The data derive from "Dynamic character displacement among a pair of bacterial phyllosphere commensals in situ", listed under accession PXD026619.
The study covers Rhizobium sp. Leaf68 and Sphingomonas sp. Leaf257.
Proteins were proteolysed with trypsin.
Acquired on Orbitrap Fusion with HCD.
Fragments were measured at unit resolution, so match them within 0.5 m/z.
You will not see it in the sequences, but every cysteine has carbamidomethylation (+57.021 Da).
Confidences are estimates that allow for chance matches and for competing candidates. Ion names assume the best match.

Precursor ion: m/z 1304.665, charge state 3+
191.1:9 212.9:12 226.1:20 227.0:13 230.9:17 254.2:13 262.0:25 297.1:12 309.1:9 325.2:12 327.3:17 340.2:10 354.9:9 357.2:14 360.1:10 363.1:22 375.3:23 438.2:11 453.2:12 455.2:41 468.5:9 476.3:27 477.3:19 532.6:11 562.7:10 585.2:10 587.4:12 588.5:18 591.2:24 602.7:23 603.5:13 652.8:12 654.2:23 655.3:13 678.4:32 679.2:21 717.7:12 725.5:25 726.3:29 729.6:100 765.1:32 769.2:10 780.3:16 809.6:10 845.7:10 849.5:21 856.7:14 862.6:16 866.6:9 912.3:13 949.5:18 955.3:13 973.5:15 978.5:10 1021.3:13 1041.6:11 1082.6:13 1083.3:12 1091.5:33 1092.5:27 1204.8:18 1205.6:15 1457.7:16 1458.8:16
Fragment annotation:
- y2, 262.0
- y3, 363.1
- y4, 476.3
- y5, 591.2
- y6, 678.4
- y8, 862.6
- y9, 949.5
- y12, 1204.8
- y15, 1457.7
- y15²⁺, 729.6
- y16²⁺, 765.1
- b3, 375.3
- b5, 587.4
- b19²⁺, 978.5
- b3-H2O, 357.2
- b4-NH3, 455.2
- b11 or y22²⁺, 1091.5
- y12 13C, 1205.6
- y15 13C, 1458.8
Best candidate: KVFPN(deam)GAGGYVQPEITAPQTQAQAPGVPASSALSDLTSR
Estimated confidence: 80%
Other contenders: none of these (prob. 20%)
Precursor neutral mass: 3910.973 Da